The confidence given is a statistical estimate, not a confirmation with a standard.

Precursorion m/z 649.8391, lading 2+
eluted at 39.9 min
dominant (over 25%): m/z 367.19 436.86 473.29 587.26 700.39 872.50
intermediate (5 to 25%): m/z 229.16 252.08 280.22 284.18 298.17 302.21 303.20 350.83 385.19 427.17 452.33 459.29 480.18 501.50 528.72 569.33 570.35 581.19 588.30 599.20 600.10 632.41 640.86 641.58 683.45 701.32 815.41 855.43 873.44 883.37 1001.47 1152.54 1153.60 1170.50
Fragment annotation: 303.20 y2; 473.29 y4; 587.26 y5; 700.39 y6; 350.83 y6(2+); 815.41 y7; 872.50 y8; 436.86 y8(2+); 1001.47 y9; 501.50 y9(2+); 298.17 b3; 427.17 b4; 599.20 b6; 883.37 b9; 1152.54 b11; 569.33 y5-H2O; 570.35 y5-NH3; 855.43 y8-NH3; 280.22 b3-H2O; 581.19 b6-H2O; 640.86 prec-H2O(2+); 588.30 y5 isotope; 600.10 b6 isotope; 701.32 y6 isotope; 873.44 y8 isotope; 1153.60 b11 isotope
Interpretation: [Gln->pyro-Glu]-QSVEGDINGLRK
Probability correct: 99%
Mods: cyclisation to pyroglutamate on the N-terminus
Chemical formula: C54H91N17O20
Monoisotopic mass: 1297.6626 Da
Explained intensity: 76%
Backbone bonds with an ion: 9 of 11
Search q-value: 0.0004

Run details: Taxonomy: Mus musculus. Sample conditions: treatment: pulsed SILAC heavy lysine diet. The digesting enzyme was trypsin. The fragmentation method was CID. Fragment masses are of low resolution, good to about 0.5 m/z.